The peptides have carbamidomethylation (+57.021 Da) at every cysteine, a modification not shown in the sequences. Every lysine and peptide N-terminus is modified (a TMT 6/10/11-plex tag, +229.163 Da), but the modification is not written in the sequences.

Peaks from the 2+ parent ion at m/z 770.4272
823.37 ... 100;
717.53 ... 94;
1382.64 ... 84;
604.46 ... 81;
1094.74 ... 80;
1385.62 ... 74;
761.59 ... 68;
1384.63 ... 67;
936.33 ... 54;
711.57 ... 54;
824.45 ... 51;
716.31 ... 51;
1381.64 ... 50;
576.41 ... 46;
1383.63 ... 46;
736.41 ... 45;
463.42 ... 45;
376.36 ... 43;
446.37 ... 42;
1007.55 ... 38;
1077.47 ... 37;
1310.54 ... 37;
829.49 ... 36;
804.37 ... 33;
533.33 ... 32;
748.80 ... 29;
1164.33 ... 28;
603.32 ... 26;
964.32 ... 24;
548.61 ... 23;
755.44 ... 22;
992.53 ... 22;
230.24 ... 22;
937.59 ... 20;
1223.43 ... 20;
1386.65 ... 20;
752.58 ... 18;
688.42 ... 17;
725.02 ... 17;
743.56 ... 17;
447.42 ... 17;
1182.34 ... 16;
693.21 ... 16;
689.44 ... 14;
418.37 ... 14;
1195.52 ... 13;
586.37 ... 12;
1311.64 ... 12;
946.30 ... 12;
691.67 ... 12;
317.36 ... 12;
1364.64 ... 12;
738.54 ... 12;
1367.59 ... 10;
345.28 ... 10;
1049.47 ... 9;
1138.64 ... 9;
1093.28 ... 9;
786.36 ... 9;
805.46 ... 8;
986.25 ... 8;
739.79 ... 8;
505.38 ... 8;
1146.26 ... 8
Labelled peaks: y5 823.37; b5 717.53; b4 604.46; y8 1094.74; parent-H2O 2+ 761.59; y6 936.33; y5 iso1 824.45; y3 576.41; y4 736.41; y2 463.42; y1 376.36; b2 446.37; y7 1007.55; b8 1077.47; b6 804.37; b3 533.33; b7 964.32; b2 iso1 447.42; a2 418.37; b4-H2O 586.37; b1 317.36; b6-H2O 786.36; b6 iso1 805.46; a3 505.38
Candidate: SESALSCLSK - firm, 99%
PTMs: only the fixed ones
Chemical formula: C59[13C]8H116N14[15N]2O22S
Bonds covered: 9 of 9
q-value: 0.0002
From protein: ATP-dependent RNA helicase DDX24 (DDX24, Q9GZR7)
Location: 826-835
Stretches of unproven order: none

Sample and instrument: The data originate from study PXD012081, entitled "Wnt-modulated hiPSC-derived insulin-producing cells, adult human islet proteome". This one is from Homo sapiens. Sample details: run type: fraction series; material: hiPSC-derived pancreatic endocrine cells and adult pancreatic islets (mixed in TMT pool); extract: basic pH reversed-phase peptide fraction. Protein cleavage by trypsin. The measurements used Orbitrap Fusion as the mass spectrometer and CID for fragmentation. Fragments were measured at unit resolution, so match them within 0.5 m/z.